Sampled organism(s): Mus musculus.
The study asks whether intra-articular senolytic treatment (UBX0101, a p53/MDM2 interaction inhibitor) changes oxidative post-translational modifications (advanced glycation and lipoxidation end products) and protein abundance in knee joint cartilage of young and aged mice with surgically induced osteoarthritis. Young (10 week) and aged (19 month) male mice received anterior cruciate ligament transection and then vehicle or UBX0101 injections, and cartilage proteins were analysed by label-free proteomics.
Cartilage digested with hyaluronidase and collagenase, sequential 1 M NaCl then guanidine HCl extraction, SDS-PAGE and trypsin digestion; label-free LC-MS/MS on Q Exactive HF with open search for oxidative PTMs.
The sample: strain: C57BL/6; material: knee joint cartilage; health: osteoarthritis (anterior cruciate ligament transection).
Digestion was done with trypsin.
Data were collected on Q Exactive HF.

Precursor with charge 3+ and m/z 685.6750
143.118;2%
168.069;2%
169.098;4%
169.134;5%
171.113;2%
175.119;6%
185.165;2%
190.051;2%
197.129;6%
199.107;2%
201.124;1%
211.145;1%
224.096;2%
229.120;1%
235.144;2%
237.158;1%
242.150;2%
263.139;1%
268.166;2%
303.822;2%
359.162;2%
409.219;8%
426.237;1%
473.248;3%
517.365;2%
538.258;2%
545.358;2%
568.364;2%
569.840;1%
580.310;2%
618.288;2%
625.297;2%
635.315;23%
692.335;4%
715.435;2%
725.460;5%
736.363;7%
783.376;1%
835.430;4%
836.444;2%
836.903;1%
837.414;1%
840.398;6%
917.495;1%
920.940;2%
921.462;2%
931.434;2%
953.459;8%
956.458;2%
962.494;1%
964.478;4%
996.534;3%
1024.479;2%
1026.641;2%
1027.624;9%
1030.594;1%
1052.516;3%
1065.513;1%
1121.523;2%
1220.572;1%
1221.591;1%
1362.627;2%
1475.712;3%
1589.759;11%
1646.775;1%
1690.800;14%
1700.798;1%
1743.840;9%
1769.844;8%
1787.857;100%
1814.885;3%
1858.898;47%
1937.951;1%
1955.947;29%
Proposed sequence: no peptide assigned
Neutral mass: 2054.003 Da